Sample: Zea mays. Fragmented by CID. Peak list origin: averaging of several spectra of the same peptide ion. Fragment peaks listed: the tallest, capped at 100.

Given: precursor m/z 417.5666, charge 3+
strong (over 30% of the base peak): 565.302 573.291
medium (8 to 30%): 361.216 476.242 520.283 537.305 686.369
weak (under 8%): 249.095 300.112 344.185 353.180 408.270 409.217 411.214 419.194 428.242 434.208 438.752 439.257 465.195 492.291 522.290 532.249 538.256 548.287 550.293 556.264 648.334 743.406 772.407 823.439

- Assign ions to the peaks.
  300.112: int. PDS | 344.185: y3-NH3 | 361.216: y3 | 411.214: b4-NH3 | 428.242: b4 | 476.242: y4 | 537.305: a5 | 548.287: b5-NH3 | 556.264: y5-NH3 | 565.302: b5 | 573.291: y5 | 686.369: y6 | 823.439: y7

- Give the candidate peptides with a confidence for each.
  KGLEHIPDSVR - 99%

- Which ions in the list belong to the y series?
  y3, y4, y5, y6 and y7.

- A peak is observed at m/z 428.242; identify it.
  m/z 428.242 is assigned as b4, that is, the first 4 residues (KGLE), charge 1+.